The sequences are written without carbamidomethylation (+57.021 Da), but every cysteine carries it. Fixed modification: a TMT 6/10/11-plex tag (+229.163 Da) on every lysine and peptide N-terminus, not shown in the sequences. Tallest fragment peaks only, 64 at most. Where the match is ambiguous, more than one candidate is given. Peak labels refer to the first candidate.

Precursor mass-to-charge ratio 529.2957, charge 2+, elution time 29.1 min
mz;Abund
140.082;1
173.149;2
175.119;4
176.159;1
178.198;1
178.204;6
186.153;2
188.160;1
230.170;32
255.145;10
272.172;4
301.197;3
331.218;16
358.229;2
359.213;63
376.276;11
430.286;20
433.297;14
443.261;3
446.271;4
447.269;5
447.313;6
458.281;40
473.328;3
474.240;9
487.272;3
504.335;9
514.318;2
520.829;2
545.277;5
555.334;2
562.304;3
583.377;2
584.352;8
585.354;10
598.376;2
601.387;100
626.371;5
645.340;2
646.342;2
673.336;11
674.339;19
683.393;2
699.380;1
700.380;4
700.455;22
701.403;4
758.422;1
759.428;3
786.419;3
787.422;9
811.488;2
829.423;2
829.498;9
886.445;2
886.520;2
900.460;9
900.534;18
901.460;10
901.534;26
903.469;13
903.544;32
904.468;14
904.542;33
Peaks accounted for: y1 +R at 175.119, y2 +P at 272.172, y5 +AQL at 584.352, y6 +D at 699.380, b1 +E at 359.213, b2 +D at 474.240, b3 +A at 545.277, b4 +Q at 673.336, b5 +L at 786.419, y2-NH3 at 255.145, a1 at 331.218, a4 at 645.340, a5 at 758.422, intact tag at 230.170
Best candidate: EDAQLPR
Reliability: secure
Other contenders: -
Calculated mass: 1056.5767 Da
Matched intensity: 25%
Backbone bonds with an ion: 6 of 6
From protein: Stromal membrane-associated protein 2 (Smap2, Q7TN29)
Neutral mass: 1056.577 Da
Residues the ladder does not order: none

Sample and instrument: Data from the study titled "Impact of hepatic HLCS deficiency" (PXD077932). Species sampled: Mus musculus. Recorded for this sample: run type: fraction series; material: liver; genotype: Hlcs floxed; time: 24 h fasted; tmt mix: eGFP-injected control and iCre-injected Hlcs liver knockout; fraction: 13. Peptides were produced with trypsin as the protease. Run on Orbitrap Fusion Lumos, fragmented with HCD.